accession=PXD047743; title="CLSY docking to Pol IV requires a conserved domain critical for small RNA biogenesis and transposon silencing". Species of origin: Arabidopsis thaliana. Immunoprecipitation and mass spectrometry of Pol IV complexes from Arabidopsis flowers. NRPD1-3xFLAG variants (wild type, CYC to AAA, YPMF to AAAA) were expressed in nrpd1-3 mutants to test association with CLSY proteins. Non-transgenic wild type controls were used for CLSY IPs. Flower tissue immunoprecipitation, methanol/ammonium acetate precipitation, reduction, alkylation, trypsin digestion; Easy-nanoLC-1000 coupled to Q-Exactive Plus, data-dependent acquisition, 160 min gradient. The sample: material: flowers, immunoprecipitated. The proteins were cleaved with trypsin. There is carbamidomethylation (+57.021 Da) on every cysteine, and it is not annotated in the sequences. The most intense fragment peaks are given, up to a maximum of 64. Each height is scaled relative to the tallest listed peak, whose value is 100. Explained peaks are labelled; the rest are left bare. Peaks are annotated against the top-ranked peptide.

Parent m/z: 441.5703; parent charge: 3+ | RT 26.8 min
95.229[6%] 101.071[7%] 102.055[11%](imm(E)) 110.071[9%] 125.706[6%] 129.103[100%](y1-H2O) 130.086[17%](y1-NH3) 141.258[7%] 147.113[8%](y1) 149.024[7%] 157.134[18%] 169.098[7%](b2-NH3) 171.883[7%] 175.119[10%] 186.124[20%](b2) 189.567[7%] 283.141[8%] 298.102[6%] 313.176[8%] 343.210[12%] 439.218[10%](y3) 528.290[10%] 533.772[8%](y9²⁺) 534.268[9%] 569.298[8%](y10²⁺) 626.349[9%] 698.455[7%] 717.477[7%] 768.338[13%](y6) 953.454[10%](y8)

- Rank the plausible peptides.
  GKAIGKDVDYEK
Match probability: 0.99

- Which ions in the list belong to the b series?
  b2.